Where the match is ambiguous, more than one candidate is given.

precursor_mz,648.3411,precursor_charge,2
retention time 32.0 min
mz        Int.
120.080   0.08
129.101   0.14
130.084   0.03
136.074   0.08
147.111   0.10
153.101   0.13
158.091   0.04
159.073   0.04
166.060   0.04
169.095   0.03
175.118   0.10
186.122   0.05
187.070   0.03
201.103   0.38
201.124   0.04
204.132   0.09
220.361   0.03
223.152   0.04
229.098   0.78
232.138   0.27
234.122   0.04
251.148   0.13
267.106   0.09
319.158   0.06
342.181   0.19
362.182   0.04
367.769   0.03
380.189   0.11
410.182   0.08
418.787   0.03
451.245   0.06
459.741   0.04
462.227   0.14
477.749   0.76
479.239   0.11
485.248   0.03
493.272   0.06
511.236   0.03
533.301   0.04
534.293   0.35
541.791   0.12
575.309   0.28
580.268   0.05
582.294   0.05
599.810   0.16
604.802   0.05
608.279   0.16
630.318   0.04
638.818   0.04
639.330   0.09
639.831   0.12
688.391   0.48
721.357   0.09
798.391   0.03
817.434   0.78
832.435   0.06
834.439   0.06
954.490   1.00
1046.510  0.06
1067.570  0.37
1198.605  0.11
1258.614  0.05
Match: not identified
Neutral mass: 1294.668 Da

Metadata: The peptides come from proteins digested with trypsin. The mass spectrometer used was Orbitrap Exploris 480, with HCD as the fragmentation method.